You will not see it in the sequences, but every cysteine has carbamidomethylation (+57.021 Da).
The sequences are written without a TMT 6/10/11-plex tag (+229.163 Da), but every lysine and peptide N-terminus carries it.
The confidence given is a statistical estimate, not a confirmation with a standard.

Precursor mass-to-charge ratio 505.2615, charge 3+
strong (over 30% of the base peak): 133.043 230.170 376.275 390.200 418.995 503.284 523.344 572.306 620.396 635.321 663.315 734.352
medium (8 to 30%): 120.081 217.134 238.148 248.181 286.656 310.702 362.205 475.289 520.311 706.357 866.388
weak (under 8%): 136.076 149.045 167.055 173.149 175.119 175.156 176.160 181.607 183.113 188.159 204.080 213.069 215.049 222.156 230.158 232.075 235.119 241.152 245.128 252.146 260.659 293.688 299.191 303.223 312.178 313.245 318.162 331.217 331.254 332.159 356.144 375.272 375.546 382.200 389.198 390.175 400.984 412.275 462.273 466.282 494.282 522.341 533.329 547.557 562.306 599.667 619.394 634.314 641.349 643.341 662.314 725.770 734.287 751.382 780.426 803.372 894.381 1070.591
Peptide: CLCACPFK, near certain
Error: -2.0 ppm; Share of listed intensity explained: 71%; Cleavages seen: 7 of 7; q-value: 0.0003; Protein match: Complement component C9 (C9, P02748); Organism: Homo sapiens; Measured neutral mass: 1512.763 Da; Order taken from the database: none
Annotation: 120.081 is immonium F; 133.043 is immonium C(cam); 204.080 is int(CA-CO); 217.134 is int(PF-CO); 230.170 is tag ion; 232.075 is int(CA); 245.128 is int(PF); 310.702 is y3(2+); 362.205 is a1; 376.275 is y1; 382.200 is y4-NH3(2+); 390.200 is b1; 475.289 is a2; 503.284 is b2; 523.344 is y2; 620.396 is y3; 635.321 is a3; 663.315 is b3; 706.357 is a4; 734.352 is b4; 780.426 is y4; 866.388 is a5; 894.381 is b5

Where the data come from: The origin of the sample is Homo sapiens. Experimental condition: material: lung tissue; clinical group: never-smoker lung adenocarcinoma without EGFR or ALK alteration; extract: tryptic peptides, high-pH reversed-phase fraction, global proteome; fraction: 18. Protease used: trypsin. Instrument: Q Exactive, HCD.